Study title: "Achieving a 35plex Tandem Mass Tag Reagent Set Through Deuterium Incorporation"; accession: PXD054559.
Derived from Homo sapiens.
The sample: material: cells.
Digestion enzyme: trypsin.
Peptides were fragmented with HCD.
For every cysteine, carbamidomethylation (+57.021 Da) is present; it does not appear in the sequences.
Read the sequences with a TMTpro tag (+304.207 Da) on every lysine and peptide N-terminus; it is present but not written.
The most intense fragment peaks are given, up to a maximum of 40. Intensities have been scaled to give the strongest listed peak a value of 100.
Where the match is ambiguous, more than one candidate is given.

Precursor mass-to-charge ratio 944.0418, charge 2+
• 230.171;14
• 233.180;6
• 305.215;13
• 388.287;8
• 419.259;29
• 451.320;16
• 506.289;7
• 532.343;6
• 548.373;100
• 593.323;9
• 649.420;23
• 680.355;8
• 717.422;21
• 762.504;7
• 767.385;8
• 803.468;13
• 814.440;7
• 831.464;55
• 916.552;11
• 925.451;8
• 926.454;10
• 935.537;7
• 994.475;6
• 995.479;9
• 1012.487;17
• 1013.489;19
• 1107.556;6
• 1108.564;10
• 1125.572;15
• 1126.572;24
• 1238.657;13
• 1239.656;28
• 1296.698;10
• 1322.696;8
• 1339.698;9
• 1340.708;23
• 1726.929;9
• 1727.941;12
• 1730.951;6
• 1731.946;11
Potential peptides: {"NSSSSGTSLLTPK": "confident"}
Theoretical neutral mass: 1886.0606 Da
Matched intensity: 53%
Bonds covered: 12 of 12
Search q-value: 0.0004
Organism: Homo sapiens
Order not shown by the fragments: none
Matched peaks: y1 = 451.320; y2 = 548.373; y3 = 649.420; y4 = 762.504; y7²⁺ = 532.343; b1 = 419.259; b2 = 506.289; b3 = 593.323; b4 = 680.355; b5 = 767.385; b7 = 925.451; b8 = 1012.487; b9 = 1125.572; b10 = 1238.657; b11 = 1339.698; b8-H2O = 994.475; b9-H2O = 1107.556; cleaved tag = 305.215; b7 M+1 = 926.454; b8 M+1 = 1013.489